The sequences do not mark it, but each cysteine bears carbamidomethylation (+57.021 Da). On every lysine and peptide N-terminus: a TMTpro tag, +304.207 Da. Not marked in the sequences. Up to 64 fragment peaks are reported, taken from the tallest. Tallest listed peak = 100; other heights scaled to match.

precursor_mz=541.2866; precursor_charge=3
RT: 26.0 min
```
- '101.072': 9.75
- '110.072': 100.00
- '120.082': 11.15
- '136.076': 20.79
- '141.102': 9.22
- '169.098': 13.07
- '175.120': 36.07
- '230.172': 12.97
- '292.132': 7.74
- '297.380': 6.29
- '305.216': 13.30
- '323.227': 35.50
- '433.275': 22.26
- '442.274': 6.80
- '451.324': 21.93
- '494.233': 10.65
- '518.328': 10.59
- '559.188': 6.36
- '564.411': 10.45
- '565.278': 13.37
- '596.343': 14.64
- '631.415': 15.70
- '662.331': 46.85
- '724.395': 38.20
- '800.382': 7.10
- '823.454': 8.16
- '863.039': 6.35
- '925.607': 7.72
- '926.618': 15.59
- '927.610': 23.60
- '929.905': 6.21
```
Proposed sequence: QYQVHPAFGDR
Conf.: 99%
Modified residues: only the fixed ones
Precursor mass error: +2.9 ppm
Intensity explained: 66%
Explained peaks: 101.07 imm(Q), 110.07 imm(H), 120.08 imm(F), 136.08 imm(Y), 141.10 PA-CO internal, 169.10 PA internal, 175.12 y(1), 292.13 YQ internal, 305.22 intact tag, 433.28 b(1), 494.23 y(4), 565.28 y(5), 596.34 b(2), 662.33 y(6), 724.40 b(3), 823.45 b(4)

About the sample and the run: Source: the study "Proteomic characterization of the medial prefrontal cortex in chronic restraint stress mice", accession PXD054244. Sample organism: Mus musculus. Conditions of this sample: material: medial prefrontal cortex. Digestion was done with trypsin. The spectra were recorded on Orbitrap Fusion Lumos.